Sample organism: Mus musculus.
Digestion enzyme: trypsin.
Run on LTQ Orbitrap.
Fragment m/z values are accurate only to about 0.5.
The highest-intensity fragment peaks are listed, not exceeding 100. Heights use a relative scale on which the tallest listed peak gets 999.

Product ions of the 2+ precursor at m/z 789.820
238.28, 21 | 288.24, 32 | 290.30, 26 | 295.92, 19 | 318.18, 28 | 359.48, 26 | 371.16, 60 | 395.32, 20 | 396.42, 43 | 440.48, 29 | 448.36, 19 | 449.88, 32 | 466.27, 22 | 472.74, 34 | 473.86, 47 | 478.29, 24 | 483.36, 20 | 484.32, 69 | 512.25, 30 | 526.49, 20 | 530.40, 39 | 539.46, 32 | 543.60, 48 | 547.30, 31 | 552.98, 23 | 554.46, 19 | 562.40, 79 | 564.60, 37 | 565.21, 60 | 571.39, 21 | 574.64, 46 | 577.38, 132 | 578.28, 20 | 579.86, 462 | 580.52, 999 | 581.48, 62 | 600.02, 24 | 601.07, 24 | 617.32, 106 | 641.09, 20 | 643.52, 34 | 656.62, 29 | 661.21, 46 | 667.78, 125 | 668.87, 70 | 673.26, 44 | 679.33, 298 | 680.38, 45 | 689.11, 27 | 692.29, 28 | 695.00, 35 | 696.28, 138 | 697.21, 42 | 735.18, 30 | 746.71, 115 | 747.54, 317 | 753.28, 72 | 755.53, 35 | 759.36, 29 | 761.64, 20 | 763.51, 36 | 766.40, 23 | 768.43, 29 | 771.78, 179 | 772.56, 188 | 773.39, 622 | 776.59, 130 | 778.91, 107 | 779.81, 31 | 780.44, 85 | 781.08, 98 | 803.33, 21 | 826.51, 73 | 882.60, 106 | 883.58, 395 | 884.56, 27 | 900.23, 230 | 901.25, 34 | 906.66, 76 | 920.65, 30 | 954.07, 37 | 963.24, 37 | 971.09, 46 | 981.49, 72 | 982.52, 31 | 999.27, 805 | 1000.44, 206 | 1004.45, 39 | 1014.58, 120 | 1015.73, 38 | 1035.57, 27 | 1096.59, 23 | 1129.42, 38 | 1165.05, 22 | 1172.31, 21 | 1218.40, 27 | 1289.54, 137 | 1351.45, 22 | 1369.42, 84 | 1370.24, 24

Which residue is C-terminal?
It is lysine (K).

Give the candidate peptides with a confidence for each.
C(+57.02)EC(+57.02)DMGFVPSADGK(+6.02)
Conf.: confident

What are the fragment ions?
466.27 y5-NH3, 483.36 y5, 580.52 y6, 581.48 y6 M+1, 679.33 y7, 680.38 y7 M+1, 696.28 b5, 697.21 b5 M+1, 735.18 b6-H2O, 753.28 b6, 781.08 p-H2O++, 826.51 y8, 883.58 y9, 884.56 y9 M+1, 900.23 b7, 901.25 b7 M+1, 999.27 b8, 1000.44 b8 M+1, 1014.58 y10, 1015.73 y10 M+1, 1129.42 y11, 1289.54 y12, 1351.45 b12-H2O, 1369.42 b12, 1370.24 b12 M+1

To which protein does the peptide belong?
Fibrillin-1 (Fbn1, Q61554), residues 1431 to 1444.

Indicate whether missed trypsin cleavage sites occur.
Zero missed sites.